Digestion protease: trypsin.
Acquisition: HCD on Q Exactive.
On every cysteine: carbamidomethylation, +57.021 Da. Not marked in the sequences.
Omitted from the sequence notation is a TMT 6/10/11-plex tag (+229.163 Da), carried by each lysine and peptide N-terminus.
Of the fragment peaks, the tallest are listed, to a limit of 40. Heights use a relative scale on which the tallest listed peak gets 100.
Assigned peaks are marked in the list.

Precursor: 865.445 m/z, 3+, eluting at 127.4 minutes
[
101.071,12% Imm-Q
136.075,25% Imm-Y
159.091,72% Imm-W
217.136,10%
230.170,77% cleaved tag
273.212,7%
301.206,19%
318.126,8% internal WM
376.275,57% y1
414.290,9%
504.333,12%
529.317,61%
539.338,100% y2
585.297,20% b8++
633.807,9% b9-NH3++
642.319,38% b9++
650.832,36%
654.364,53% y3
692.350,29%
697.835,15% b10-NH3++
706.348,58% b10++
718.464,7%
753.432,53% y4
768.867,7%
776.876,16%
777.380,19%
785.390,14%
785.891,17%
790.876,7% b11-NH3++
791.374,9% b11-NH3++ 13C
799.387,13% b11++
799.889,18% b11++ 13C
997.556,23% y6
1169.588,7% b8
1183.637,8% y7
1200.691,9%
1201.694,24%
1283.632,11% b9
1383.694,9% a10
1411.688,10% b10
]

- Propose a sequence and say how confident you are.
  RFNSGTYNNQWMIVDYK, probability 99%

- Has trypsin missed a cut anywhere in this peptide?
  Yes; the enzyme missed 1, after R1.

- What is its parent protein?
  Putative phospholipase B-like 2 (Plbd2, Q3TCN2), residues 373 to 389.